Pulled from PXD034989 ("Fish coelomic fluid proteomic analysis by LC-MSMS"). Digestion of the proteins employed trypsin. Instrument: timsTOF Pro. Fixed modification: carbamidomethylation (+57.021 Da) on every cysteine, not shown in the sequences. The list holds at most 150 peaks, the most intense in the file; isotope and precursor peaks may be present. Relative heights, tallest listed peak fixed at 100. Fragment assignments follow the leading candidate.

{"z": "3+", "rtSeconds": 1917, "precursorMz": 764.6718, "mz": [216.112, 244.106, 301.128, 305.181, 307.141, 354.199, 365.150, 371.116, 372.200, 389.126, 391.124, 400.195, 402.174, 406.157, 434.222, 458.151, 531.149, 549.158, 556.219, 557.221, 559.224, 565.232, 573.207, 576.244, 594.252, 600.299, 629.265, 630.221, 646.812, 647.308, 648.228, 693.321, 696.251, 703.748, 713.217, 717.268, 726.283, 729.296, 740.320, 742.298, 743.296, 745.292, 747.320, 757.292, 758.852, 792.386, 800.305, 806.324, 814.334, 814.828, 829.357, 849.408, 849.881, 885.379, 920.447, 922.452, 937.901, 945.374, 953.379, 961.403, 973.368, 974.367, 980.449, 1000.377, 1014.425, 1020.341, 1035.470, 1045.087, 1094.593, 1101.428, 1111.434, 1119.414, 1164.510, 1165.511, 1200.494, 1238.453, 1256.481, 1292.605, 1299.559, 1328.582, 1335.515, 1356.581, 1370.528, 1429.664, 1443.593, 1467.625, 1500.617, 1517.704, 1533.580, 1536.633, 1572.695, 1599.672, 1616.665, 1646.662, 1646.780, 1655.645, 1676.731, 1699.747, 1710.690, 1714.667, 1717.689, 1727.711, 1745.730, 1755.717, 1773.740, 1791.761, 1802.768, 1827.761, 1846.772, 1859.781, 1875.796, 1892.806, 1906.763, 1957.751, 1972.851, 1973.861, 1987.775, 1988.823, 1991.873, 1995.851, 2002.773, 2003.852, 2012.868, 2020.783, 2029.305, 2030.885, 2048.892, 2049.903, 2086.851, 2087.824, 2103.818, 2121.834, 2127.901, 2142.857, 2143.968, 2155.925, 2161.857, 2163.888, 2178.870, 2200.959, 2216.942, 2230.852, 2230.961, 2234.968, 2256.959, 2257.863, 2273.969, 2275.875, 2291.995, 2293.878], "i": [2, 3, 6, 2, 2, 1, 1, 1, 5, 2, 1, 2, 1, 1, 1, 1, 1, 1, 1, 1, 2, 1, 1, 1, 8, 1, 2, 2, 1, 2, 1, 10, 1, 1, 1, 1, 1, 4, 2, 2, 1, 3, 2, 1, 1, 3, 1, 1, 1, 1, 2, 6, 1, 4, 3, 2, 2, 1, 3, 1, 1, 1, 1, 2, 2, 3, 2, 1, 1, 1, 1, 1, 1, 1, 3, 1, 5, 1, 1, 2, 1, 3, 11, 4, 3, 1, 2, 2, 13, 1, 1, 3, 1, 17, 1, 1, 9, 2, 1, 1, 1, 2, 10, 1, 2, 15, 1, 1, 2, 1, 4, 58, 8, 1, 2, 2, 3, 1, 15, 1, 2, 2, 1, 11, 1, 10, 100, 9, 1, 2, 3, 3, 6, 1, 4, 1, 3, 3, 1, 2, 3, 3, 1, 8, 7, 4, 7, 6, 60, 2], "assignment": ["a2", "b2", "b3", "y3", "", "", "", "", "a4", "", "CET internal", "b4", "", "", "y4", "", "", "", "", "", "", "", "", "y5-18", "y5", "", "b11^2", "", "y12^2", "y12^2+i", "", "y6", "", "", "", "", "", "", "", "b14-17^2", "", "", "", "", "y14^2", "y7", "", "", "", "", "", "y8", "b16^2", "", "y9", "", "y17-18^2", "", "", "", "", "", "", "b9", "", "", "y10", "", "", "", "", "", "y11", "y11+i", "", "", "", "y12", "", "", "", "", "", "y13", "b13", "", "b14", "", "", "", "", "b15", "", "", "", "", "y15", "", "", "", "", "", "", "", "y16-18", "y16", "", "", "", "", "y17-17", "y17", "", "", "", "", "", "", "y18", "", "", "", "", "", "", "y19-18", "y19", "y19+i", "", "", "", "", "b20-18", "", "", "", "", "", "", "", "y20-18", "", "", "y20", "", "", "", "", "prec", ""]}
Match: GWGVTDCSHKEDAGVVCETGK
ID confidence: 0.99
Modifications: only the fixed ones; Neutral mass: 2290.994 Da; Order taken from the database: T19-K21
Apparently also in the isolation window: DGTDCVLYNHVCDGEHDCK, 3+, precursor 765.30. Ions: 307.14 y2 | 389.13 b4 | 549.16 b5 | 559.22 y4 | 648.23 b6 | 745.29 y6 | 1020.34 y8 | 1119.41 y9 | 1533.58 y12 | 1646.66 y13 | 1745.73 y14 | 2020.78 y16 | 2121.83 y17